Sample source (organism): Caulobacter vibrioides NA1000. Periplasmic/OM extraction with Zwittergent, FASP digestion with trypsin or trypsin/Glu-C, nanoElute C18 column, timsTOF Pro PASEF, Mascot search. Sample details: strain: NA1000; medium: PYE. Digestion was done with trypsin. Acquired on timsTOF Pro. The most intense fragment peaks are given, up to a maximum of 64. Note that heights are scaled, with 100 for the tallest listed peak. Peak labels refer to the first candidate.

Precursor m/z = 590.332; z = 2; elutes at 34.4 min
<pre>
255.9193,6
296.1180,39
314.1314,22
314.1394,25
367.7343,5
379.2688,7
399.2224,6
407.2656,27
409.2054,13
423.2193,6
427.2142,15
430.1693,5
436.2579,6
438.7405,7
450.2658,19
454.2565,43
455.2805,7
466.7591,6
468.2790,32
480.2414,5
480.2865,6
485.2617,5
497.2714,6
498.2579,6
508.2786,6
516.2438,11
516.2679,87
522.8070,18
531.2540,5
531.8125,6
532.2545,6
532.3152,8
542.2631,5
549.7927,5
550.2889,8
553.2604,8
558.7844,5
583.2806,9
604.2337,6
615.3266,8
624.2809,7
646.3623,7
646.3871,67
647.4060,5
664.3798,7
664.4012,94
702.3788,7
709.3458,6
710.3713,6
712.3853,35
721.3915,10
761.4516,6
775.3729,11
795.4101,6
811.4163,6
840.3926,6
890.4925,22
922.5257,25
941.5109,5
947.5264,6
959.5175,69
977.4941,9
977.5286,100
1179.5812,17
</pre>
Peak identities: 516.2679 = y5 | 615.3266 = y6 +V | 712.3853 = y7 +P | 922.5257 = y9 +PL | 468.2790 = b4 | 664.4012 = b6 +PV | 761.4516 = b7 +P | 890.4925 = b8 +E | 977.5286 = b9 +S | 498.2579 = y5-H2O | 450.2658 = b4-H2O | 646.3871 = b6-H2O | 959.5175 = b9-H2O | 314.1314 = int. PES | 407.2656 = int. PLPV | 423.2193 = int. PVPE | 427.2142 = int. PESI
Suggested sequence: EKPLPVPESIA, 0.99
Mods: none
Calculated mass: 1178.6547 Da
Bonds covered: 7 of 10
From protein: Cytochrome b (CCNA_00506, A0A0H3C607)
Termini: one end was not made by the enzyme
Order not fixed by the main ion series: E1-K2, P3-L4, I10-A11